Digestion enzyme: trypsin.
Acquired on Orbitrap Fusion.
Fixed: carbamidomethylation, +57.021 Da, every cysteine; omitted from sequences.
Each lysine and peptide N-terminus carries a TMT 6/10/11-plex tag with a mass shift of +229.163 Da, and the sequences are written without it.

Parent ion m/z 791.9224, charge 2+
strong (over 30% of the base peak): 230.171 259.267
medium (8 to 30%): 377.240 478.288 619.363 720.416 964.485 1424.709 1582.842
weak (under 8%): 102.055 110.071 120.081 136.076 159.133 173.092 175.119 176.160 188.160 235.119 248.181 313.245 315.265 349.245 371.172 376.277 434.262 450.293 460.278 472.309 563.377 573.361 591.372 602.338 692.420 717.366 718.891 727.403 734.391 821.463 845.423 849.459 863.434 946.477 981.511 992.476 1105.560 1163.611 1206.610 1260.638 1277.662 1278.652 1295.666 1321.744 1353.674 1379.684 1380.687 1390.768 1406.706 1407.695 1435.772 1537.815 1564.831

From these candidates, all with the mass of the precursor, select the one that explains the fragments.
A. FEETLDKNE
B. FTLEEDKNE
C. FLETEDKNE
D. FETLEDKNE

Candidate B. Ion types: b and y; matched: 8 for A, 13 for B, 10 for C and 10 for D.

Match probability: 0.99
Peak assignments: y3+ 619.363 | y4+ 734.391 | y5+ 863.434 | y6+ 992.476 | y7+ 1105.560 | y8+ 1206.610 | b1+ 377.240 | b2+ 478.288 | b3+ 591.372 | b4+ 720.416 | b5+ 849.459 | b6+ 964.485 | b7+ 1321.744 | y3-NH3+ 602.338 | y4-NH3+ 717.366 | y5-H2O+ 845.423 | b2-H2O+ 460.278 | b3-H2O+ 573.361 | b6-H2O+ 946.477 | a1+ 349.245 | a2+ 450.293 | a3+ 563.377 | a4+ 692.420 | a5+ 821.463 | prec+ 1582.842 | imm. E 102.055 | imm. F 120.081 | intact tag 230.171